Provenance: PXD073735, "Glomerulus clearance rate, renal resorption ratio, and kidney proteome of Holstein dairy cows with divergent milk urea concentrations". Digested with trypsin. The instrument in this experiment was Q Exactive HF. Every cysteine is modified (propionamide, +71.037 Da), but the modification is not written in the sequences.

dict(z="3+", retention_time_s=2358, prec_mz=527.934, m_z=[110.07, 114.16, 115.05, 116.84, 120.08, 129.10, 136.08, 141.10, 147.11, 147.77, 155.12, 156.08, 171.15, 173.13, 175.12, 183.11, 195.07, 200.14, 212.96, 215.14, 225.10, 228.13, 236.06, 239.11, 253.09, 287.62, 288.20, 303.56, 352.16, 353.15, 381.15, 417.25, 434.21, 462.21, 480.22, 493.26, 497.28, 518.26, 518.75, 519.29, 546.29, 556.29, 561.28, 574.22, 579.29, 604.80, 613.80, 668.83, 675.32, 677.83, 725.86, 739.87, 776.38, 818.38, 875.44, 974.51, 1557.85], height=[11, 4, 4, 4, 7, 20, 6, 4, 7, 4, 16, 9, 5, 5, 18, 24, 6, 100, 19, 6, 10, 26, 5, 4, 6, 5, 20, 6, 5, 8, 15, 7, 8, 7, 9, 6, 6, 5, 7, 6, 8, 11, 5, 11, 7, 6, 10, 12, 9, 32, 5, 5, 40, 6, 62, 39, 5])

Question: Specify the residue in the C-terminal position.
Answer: Arginine [R].

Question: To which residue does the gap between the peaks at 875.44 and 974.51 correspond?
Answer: The spacing comes out at 99.07. That corresponds to valine (V), residue mass 99.07.

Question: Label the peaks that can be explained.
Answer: 200.14 a2, 875.44 y7, 776.38 y6, 974.51 y8, 677.83 y12(2+), 228.13 b2, 288.20 y2, 175.12 y1, 381.15 int. GAN(deam)H, 668.83 y12-H2O(2+), 110.07 H immonium, 556.29 y9(2+), 225.10 int. N(deam)H-CO, 613.80 y10(2+), 675.32 y5, 546.29 y4, 417.25 y3, 518.75 b10(2+), 604.80 y10-H2O(2+), 253.09 int. N(deam)H, 725.86 y13-NH3(2+)

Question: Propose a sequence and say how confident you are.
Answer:
* NLGAN(deam)HVVTEEELR | very strong, 98%

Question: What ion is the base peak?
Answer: m/z 200.14: a2, the first 2 residues (NL), charge 1+, minus CO.

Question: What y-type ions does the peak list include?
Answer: y1, y2, y3, y4, y5, y6, y7, y8, y9, y10 and y12.

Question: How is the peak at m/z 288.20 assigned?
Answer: m/z 288.20 = y2; the last 2 residues (LR), charge 1+.

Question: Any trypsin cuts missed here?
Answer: Missed sites: 0.